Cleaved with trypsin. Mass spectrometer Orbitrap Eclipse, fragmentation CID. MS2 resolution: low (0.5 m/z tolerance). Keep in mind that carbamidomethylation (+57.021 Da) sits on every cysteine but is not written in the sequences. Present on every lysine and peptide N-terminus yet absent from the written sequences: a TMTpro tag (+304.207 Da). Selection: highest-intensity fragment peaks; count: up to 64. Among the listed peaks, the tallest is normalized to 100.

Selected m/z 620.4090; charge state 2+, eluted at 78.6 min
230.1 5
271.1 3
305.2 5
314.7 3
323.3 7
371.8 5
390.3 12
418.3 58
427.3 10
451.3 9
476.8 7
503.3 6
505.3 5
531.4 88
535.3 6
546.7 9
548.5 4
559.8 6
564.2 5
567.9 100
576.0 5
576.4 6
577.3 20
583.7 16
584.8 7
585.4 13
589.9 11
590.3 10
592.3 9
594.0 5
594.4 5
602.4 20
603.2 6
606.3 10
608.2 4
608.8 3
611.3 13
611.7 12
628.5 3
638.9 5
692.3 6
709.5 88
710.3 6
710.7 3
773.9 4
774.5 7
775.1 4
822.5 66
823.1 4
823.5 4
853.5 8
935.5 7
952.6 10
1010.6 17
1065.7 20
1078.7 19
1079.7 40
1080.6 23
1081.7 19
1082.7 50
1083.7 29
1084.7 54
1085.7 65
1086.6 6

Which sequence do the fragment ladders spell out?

The precursor ion (m/z 620.4090, charge 2+) has a neutral mass of 1238.803 Da.

b series, read from the N-terminus, starting from a proton (1.007):
b1 418.3: +417.3 = L/I with the terminal +304.21
b2 531.4: +113.1 = L/I
b3 628.5: +97.1 = P
b5 853.5: +225.0 = a mass that would fit P + Q
b6 952.6: +99.1 = V
b7 1065.7: +113.1 = L/I
How far from the last b ion to MH+ minus water? 156.1 = R

Result: LLP<225.0>VLR, incomplete where a mass is shown. I and L are not distinguished.

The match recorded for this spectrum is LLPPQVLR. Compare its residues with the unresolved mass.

225.0 = PQ (calculated 225.111)
Total: 1238.804 Da calculated, 1238.803 Da from the precursor.

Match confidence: 99%
Ion assignments:
y6	709.5
y7	822.5
b1	418.3
b2	531.4
b3	628.5
b5	853.5
b6	952.6
b7	1065.7
y2-NH3	271.1
y5-H2O	594.4
b6-NH3	935.5
a1	390.3
a2	503.3
p-H2O^2	611.3